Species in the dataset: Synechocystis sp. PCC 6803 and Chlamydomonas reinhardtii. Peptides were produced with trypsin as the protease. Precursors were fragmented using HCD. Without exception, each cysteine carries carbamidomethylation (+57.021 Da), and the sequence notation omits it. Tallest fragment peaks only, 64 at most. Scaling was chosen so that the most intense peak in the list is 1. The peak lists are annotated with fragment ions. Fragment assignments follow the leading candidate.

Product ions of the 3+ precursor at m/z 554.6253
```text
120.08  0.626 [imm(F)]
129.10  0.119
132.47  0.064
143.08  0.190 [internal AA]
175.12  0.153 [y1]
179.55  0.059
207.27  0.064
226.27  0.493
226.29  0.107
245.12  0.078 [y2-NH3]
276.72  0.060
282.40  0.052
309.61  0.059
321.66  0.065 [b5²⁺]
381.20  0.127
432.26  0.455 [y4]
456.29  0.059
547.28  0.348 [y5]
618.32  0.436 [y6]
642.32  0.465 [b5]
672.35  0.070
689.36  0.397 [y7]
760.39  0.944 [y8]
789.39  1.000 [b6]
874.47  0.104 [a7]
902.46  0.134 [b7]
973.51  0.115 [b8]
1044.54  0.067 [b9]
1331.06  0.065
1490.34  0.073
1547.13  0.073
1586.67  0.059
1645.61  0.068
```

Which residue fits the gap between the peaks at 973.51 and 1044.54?
The gap amounts to 71.03; the matching residue is alanine (A) at residue mass 71.04.

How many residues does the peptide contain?
15 residues long.

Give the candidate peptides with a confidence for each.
{"LRDEQFIAAADAVSR": "99%"}